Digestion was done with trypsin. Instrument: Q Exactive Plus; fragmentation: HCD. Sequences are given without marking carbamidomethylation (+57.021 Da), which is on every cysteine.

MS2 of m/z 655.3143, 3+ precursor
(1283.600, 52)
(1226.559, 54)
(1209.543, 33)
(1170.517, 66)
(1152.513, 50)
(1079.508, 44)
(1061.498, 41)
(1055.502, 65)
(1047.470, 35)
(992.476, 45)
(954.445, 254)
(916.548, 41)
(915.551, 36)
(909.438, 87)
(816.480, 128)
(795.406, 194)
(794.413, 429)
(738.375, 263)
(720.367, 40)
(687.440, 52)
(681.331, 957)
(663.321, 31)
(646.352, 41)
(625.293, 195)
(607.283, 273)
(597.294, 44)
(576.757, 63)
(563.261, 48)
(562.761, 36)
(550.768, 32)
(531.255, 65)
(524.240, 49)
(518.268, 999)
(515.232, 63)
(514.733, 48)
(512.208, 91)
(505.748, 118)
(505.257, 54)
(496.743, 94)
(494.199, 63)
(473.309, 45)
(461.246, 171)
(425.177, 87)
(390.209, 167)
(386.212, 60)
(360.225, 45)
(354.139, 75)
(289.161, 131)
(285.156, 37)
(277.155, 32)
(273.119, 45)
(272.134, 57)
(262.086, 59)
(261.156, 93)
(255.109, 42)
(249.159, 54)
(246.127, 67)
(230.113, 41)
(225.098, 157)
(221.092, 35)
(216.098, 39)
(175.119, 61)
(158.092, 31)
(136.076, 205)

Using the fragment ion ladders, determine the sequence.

The neutral mass of the precursor (m/z 655.3143, 3+) is 1962.921 Da.

With water plus a proton (19.018) as the starting point, the y ladder from the C-terminus reads:
y1 175.119: +156.101 = R
y? 289.161: +114.042 = perhaps N, or G + G
y? 390.209: +101.048 = T
y? 461.246: +71.037 = A
y? 518.268: +57.022 = G
y? 681.331: +163.063 = Y
y? 794.413: +113.082 = L/I
y? 954.445: +160.032 = C(+57.02)
y? 1055.502: +101.057 = T
y? 1226.559: +171.057 = maybe G + N; order not shown
Final y -> MH+: 737.37 = an unresolved gap

The b ions, taken from the N-terminus, build up from a proton (1.007):
b2 225.098: +224.091 = maybe H + S; order not shown
b3 354.139: +129.041 = E
b4 425.177: +71.038 = A
b5 512.208: +87.031 = S
b6 625.293: +113.085 = L/I
b7 738.375: +113.082 = L/I
b9 909.438: +171.063 = maybe G + N; order not shown
b11 1170.517: +261.079 = maybe C(+57.02) + T, or M(+15.99) + N; order not shown
b12 1283.600: +113.083 = L/I

Putting the steps together: {224.091}EASLL{171.063}TCLYGAT{114.042}R. This is not a full sequence. L stands for leucine or isoleucine, which have the same mass.

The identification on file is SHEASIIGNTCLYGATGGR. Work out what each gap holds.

- SH: calculated 224.091, observed 224.091
- GN: calculated 171.064, observed 171.063
- GG: calculated 114.043, observed 114.042
Peptide mass: 1962.922 Da (calculated).

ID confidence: 0.99
Assignments:
* 136.076 = immonium Y
* 158.092 = y1-NH3
* 175.119 = y1
* 216.098 = internal-NT
* 221.092 = internal-YG
* 225.098 = b2
* 249.159 = internal-LY-CO
* 255.109 = internal-GNT-H2O
* 262.086 = internal-TC
* 272.134 = y3-NH3
* 273.119 = internal-GNT
* 277.155 = internal-LY
* 285.156 = internal-IGN
* 289.161 = y3
* 354.139 = b3
* 390.209 = y4
* 425.177 = b4
* 461.246 = y5
* 494.199 = b5-H2O
* 496.743 = b10-H2O²⁺
* 505.748 = b10²⁺
* 512.208 = b5
* 518.268 = y6
* 576.757 = b11-H2O²⁺
* 597.294 = a6
* 607.283 = b6-H2O
* 625.293 = b6
* 663.321 = y7-H2O
* 681.331 = y7
* 720.367 = b7-H2O
* 738.375 = b7
* 794.413 = y8
* 909.438 = b9
* 954.445 = y9
* 992.476 = b10-H2O
* 1055.502 = y10
* 1152.513 = b11-H2O
* 1170.517 = b11
* 1226.559 = y12
* 1283.600 = b12
Another precursor seems to contribute: TQRPSTCNTVETLLVNK (3+, m/z 654.34): b2 230.113, y2 261.156, y3 360.225, b3 386.212, y4 473.309, y6 687.440, y7 816.480, y8 915.551